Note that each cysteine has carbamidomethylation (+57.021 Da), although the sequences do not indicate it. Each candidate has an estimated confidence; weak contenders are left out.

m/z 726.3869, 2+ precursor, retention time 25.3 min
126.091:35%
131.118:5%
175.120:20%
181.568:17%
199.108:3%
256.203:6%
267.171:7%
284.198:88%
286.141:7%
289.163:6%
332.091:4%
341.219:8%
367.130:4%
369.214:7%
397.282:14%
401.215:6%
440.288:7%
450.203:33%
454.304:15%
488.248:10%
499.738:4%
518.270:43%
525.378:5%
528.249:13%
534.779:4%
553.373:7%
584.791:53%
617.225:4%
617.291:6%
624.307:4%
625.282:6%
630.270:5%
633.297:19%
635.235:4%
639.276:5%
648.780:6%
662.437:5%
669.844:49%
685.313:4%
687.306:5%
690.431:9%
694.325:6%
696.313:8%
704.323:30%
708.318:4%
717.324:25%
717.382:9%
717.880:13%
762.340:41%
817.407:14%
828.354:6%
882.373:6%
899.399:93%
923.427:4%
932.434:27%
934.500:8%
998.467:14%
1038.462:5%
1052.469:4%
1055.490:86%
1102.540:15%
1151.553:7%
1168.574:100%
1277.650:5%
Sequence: IK(+42.01)LGVHEDTQNR
Match probability: 0.99
Modifications: acetylation on K2
Molecular formula: C61H102N20O21
Intensity explained: 76%
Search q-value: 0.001
Order not fixed by the main ion series: T9-Q10
Ion assignments: 175.120 (y(1)); 289.163 (y(2)); 518.270 (y(4)); 633.297 (y(5)); 762.340 (y(6)); 899.399 (y(7)); 450.203 (y(7) 2+); 998.467 (y(8)); 499.738 (y(8) 2+); 1055.490 (y(9)); 528.249 (y(9) 2+); 1168.574 (y(10)); 584.791 (y(10) 2+); 669.844 (y(11) 2+); 284.198 (b(2)); 397.282 (b(3)); 454.304 (b(4)); 553.373 (b(5)); 690.431 (b(6)); 934.500 (b(8)); 1277.650 (b(11)); 882.373 (y(7)-NH3); 1038.462 (y(9)-NH3); 1151.553 (y(10)-NH3); 267.171 (b(2)-NH3); 256.203 (a(2)); 525.378 (a(5)); 662.437 (a(6)); 717.382 (parent-H2O 2+); 341.219 (internal-K(+42.01)LG); 440.288 (internal-K(+42.01)LGV); 126.091 (Imm-K(ac)-NH3); 717.880 (parent-H2O 2+ iso1)

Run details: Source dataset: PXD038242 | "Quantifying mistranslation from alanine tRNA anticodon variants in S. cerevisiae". The sample comes from Saccharomyces cerevisiae. Sample conditions: material: cells; medium: medium lacking leucine and uracil. Proteolytic enzyme: trypsin. Instrument used: Orbitrap Eclipse. Fragmentation used: HCD.